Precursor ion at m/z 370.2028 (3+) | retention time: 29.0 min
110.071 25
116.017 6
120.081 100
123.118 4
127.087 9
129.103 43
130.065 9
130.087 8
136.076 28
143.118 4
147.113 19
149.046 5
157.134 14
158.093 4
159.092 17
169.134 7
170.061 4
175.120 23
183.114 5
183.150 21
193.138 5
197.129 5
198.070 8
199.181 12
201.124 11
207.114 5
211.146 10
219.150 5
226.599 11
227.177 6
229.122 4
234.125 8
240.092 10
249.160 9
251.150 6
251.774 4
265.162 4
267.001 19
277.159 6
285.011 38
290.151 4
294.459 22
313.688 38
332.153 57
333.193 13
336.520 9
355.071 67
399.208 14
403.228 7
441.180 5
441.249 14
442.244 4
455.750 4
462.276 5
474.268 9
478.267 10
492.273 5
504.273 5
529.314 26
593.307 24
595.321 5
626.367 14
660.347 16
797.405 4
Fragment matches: 175.120 y_1 | 290.151 y_2 | 403.228 y_3 | 474.268 y_4 | 660.347 y_5 | 797.405 y_6 | 399.208 y_6++ | 455.750 y_7++ | 504.273 y_8++ | 336.520 y_8+++ | 158.093 y_1-NH3 | 229.122 y_4-NH3++ | 110.071 immonium H | 159.092 immonium W
Interpretation: TPLHWAIDR (fairly confident)
Chemical formula: C51H77N15O13
Precursor error: +3.6 ppm
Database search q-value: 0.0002
Observed mass: 1107.587 Da

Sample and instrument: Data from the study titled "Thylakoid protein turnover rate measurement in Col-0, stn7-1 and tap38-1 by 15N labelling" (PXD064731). The sample analysed here came from Arabidopsis thaliana. Sample conditions: strain: Col-0; genotype: wild type; treatment: 15N metabolic labelling. Protein cleavage by trypsin. Spectra were recorded on Orbitrap Exploris 240 using HCD fragmentation.